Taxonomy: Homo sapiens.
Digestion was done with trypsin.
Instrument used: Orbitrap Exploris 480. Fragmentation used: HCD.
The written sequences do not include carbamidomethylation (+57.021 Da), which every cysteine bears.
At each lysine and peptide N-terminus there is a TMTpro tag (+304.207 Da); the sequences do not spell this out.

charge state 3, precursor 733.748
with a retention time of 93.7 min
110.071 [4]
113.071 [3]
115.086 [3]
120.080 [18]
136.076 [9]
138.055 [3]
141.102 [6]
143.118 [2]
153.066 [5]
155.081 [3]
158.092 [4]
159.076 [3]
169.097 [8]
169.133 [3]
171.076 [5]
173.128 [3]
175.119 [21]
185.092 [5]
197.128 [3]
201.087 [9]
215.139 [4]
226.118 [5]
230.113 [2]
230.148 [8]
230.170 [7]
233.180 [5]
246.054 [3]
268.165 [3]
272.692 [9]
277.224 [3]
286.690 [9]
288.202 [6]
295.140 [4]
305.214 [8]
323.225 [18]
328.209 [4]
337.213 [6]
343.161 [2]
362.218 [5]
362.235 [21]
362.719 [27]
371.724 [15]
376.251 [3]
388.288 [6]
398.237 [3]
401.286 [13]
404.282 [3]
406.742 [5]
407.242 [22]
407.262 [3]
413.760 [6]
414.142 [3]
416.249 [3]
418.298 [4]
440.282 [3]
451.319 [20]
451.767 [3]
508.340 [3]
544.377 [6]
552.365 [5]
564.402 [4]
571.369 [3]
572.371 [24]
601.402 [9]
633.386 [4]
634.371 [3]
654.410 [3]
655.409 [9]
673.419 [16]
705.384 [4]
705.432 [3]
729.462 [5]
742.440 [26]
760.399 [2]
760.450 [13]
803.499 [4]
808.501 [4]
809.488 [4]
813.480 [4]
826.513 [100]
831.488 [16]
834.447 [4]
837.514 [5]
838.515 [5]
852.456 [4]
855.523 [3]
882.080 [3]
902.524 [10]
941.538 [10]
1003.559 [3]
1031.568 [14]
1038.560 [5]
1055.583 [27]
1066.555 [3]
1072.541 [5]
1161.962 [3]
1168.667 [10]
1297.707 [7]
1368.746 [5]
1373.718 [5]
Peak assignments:
175.12	y1
288.20	y2
401.29	y3
601.40	y5
729.46	y6
826.51	y7
413.76	y7²⁺
941.54	y8
1055.58	y9
1168.67	y10
1297.71	y11
1368.75	y12
362.24	b1
572.37	b3
673.42	b4
760.45	b5
831.49	b6
902.52	b7
1031.57	b8
1373.72	b11
158.09	y1-NH3
808.50	y7-H2O
809.49	y7-NH3
1038.56	y9-NH3
655.41	b4-H2O
742.44	b5-H2O
813.48	b6-H2O
544.38	a3
803.50	a6
159.08	internal-SA
197.13	internal-IT-H2O
201.09	internal-AE
215.14	internal-IT
226.12	internal-PQ
230.11	internal-SAA
343.16	internal-LND
305.21	intact tag
Proposed peptides:
  GPITSAAELNDPQSILLR - 0.99
Mods: only the fixed ones; Calculated monoisotopic mass: 2198.2231 Da; Matched intensity: 56%; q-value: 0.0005; Protein's organism: Homo sapiens; Neutral mass: 2198.222 Da